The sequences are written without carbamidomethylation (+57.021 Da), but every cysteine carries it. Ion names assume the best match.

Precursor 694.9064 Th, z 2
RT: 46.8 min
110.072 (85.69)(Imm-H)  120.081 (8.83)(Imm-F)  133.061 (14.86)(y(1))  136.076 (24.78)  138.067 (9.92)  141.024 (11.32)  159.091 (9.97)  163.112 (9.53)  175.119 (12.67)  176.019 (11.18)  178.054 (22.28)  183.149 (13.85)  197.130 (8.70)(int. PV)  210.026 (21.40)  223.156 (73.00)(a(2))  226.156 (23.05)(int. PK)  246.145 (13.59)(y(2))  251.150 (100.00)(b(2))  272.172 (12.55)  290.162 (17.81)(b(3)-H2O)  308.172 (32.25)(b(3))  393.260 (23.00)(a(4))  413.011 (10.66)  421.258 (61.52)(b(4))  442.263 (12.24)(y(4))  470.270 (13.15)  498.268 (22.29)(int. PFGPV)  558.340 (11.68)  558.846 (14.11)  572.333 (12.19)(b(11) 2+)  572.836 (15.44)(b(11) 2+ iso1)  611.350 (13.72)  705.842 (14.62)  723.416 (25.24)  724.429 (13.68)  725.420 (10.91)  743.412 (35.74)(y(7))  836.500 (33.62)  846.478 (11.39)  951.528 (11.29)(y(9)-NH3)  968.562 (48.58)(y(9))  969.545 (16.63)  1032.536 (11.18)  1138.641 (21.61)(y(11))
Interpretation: HLGIPKPFGPVIN
Confidence in the match: 0.99
Not ruled out: none
Modified residues: none
Theoretical neutral mass: 1387.7976 Da
Explained intensity: 64%
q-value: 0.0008
Source protein: Protein-arginine deiminase type-4 (PADI4, Q9UM07)
Location: 595-607

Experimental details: Digested with trypsin. Setup: Q Exactive, HCD.